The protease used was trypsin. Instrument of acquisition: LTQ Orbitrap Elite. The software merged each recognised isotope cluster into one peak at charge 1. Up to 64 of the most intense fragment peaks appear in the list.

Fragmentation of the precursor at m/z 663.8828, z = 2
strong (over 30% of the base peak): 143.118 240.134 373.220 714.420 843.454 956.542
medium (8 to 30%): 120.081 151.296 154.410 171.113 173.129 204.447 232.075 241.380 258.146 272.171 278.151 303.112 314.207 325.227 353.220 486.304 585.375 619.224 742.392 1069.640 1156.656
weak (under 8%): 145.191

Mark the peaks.
| m/z | ion |
|---|---|
| 143.118 | a2 |
| 171.113 | b2 |
| 240.134 | b3-H2O |
| 258.146 | b3 |
| 272.171 | y2 |
| 314.207 | internal-SLL |
| 353.220 | b4-H2O |
| 373.220 | y3 |
| 486.304 | y4 |
| 585.375 | y5 |
| 714.420 | y6 |
| 742.392 | b7 |
| 843.454 | y7 |
| 956.542 | y8 |
| 1069.640 | y9 |
| 1156.656 | y10 |

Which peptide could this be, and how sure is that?
1) AVSLLEEVITPR (99%)